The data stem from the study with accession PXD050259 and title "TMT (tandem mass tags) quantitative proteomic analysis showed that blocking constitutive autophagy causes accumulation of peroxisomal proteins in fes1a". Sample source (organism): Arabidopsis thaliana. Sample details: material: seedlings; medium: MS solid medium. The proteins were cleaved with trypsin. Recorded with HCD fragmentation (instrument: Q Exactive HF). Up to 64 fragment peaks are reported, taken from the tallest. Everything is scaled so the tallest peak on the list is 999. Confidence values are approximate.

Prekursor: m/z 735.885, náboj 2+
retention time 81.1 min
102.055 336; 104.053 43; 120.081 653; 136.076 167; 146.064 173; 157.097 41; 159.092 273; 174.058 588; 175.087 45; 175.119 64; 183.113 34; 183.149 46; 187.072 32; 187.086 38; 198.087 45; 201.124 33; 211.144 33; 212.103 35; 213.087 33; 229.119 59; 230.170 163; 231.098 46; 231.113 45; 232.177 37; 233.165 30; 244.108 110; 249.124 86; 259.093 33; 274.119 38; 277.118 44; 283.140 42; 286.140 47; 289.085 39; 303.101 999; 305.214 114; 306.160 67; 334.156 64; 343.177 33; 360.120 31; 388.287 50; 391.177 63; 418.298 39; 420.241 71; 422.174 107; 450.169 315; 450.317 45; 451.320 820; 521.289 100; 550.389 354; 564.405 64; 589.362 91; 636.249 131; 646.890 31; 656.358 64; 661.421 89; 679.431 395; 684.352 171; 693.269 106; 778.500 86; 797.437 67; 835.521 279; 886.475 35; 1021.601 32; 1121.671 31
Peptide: (ac)-MEFWGVEVK(tmtpro)
Assignment confidence: high
Modified residues: acetylation on the N-terminus and a TMTpro tag on K9 | Chemical formula: C63[13C]7H104N12[15N]2O18S | Calculated monoisotopic mass: 1469.7549 Da | Backbone bonds with an ion: 8 of 8 | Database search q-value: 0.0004 | Order not shown by the fragments: none
Explained peaks: 451.320 [y1 +K(tmtpro)] | 550.389 [y2 +V] | 679.431 [y3 +E] | 778.500 [y4 +V] | 835.521 [y5 +G] | 1021.601 [y6 +W] | 174.058 [b1 +(ac)-M] | 303.101 [b2 +E] | 450.169 [b3 +F] | 636.249 [b4 +W] | 693.269 [b5 +G] | 661.421 [y3-H2O] | 146.064 [a1] | 422.174 [a3] | 157.097 [int GV] | 201.124 [int VE-CO] | 229.119 [int VE] | 244.108 [int WG] | 249.124 [int EF-CO] | 277.118 [int EF] | 286.140 [int GVE] | 306.160 [int FW-CO] | 334.156 [int FW] | 343.177 [int WGV] | 391.177 [int FWG] | 102.055 [immonium E] | 104.053 [immonium M] | 120.081 [immonium F] | 159.092 [immonium W] | 305.214 [tag ion]